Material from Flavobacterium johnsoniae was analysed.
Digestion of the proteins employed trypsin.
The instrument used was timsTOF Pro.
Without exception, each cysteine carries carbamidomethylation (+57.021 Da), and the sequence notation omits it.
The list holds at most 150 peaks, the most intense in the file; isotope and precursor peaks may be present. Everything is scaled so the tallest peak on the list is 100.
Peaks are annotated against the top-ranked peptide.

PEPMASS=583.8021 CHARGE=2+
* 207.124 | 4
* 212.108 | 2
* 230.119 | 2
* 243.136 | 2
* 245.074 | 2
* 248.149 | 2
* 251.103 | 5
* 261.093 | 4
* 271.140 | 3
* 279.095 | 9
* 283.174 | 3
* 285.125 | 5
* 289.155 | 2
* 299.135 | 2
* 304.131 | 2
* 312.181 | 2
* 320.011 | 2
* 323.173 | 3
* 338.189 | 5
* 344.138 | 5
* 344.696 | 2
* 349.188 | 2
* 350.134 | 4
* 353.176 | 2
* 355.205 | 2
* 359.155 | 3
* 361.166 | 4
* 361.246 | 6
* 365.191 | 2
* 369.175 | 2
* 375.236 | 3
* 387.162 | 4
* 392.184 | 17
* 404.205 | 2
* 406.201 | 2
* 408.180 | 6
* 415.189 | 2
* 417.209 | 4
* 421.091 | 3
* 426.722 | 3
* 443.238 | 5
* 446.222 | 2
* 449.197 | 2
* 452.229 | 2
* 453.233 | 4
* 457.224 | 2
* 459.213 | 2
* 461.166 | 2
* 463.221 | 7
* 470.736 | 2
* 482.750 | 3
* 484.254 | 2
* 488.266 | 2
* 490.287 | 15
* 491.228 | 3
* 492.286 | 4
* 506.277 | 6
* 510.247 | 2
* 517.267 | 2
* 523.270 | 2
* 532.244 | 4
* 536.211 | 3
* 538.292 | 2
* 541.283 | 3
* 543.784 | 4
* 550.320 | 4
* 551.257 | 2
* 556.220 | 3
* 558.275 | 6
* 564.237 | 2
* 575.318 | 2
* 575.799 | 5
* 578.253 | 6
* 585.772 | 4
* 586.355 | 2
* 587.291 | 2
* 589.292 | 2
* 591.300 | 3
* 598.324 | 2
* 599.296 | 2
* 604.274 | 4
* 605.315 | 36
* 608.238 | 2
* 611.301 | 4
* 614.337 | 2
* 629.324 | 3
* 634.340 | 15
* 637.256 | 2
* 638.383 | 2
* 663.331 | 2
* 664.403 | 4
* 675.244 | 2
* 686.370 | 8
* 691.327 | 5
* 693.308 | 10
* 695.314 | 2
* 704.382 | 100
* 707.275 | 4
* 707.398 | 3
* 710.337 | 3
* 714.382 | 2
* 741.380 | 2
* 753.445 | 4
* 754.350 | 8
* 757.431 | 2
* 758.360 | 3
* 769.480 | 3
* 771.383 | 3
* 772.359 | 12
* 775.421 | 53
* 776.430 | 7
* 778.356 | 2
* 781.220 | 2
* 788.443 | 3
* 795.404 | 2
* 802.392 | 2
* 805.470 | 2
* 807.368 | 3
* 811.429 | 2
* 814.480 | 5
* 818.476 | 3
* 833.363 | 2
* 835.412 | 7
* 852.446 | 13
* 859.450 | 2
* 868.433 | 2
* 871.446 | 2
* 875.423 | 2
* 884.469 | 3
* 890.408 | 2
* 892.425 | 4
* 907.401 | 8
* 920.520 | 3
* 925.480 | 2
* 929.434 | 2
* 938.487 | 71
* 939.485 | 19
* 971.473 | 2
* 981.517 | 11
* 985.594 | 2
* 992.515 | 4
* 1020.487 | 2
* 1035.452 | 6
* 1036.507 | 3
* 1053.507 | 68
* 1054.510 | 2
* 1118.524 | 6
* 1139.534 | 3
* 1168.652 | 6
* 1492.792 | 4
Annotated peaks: 243.14 [internal EL] | 350.13 [internal DYA] | 361.25 [y3+] | 392.18 [b3+] | 459.21 [internal DELT] | 463.22 [b4+] | 490.29 [y4+] | 605.32 [y5+] | 686.37 [y6-H2O+] | 704.38 [y6+] | 775.42 [y7+] | 776.43 [y7+ isotope] | 938.49 [y8+] | 939.49 [y8+ isotope] | 1020.49 [b9+] | 1053.51 [y9+] | 1054.51 [y9+ isotope]
Putative peptide: IDYAVDELTK
How sure: 99%
Modifications: none
Molecular formula: C52H83N11O19
Calculated monoisotopic mass: 1165.5867 Da
Intensity explained: 48%
Bonds covered: 8 of 9
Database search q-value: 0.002
Species: Flavobacterium johnsoniae
Observed mass: 1165.590 Da
Termini: one end was not made by the enzyme
Order not fixed by the main ion series: L8-T9